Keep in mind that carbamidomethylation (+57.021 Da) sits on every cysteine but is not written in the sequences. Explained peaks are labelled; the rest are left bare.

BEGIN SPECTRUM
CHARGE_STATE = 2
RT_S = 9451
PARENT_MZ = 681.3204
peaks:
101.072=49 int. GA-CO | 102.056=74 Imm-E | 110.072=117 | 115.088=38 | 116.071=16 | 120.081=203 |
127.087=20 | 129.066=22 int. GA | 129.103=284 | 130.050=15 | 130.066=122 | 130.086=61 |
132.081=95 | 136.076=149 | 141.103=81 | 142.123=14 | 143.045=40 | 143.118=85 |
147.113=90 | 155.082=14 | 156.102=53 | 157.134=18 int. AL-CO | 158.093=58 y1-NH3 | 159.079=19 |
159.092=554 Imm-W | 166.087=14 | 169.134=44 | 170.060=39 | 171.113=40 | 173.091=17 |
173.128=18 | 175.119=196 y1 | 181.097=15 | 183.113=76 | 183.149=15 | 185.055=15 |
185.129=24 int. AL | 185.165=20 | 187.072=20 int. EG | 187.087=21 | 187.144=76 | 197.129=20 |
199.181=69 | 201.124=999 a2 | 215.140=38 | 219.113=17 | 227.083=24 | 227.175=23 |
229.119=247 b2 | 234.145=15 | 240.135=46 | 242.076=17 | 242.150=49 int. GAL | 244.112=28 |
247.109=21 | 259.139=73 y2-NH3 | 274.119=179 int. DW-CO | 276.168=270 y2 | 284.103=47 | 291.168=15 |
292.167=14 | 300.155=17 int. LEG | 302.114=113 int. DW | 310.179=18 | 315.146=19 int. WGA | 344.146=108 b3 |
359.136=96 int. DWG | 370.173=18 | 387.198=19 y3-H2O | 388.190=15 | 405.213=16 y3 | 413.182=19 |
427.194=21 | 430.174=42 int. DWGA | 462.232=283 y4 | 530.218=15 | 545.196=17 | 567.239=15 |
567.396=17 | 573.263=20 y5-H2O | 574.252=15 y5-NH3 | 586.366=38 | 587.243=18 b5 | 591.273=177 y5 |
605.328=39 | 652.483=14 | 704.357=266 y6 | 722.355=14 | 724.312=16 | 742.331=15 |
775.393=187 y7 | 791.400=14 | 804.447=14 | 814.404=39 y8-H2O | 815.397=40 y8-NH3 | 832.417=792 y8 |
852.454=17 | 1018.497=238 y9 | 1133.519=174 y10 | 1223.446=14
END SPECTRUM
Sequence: DIDWGALEGETR
How sure: very high
Runners-up: nothing close
Calculated monoisotopic mass: 1360.6259 Da; Error: +0.2 ppm; Explained intensity: 67%; Cleavages seen: 10 of 11; From protein: Plastin-2 (LCP1, P13796); Location: 384-395; Taxon: Homo sapiens; Measured neutral mass: 1360.626 Da; Residues whose order the peaks leave open: D1-I2

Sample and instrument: Taxon: Homo sapiens. Conditions of this sample: material: peripheral blood mononuclear cells; treatment: inflammatory stimulation; extract: cytoplasmic protein fraction; method: Q Exactive, shotgun LC-MS/MS. Fragmentation: HCD.